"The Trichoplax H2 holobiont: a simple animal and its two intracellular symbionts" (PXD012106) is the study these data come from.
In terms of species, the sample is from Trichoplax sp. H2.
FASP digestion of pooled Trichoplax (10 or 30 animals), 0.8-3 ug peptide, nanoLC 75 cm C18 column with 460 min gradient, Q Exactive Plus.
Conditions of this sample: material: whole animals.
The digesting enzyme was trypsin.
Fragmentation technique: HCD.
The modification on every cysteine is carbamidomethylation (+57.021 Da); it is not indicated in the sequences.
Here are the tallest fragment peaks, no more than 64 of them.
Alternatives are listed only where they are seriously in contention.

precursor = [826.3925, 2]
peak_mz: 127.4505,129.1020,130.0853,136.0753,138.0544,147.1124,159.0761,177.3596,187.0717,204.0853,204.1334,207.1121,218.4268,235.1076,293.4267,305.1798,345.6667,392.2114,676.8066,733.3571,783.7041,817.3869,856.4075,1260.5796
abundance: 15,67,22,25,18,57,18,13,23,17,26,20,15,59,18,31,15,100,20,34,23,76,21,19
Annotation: 147.1124: y1 +K, 204.1334: y2 +G, 305.1798: y3 +T, 392.2114: y4 +S, 856.4075: y8, 676.8066: y13(2+), 733.3571: y14(2+) +L, 187.0717: b2 +GE, 1260.5796: b12, 129.1020: y1-H2O, 130.0853: y1-NH3, 159.0761: a2, 817.3869: p-H2O(2+), 207.1121: int(SF-CO), 235.1076: int(SF)
First choice: GELSNTGHSFMVSTGK
Reliability: 0.90
Could also be: n/a
Modified residues: none; Molecular formula: C69H110N20O25S; Monoisotopic mass: 1650.7672 Da; Precursor mass error: +2.0 ppm; Explained intensity: 79%; Measured neutral mass: 1650.770 Da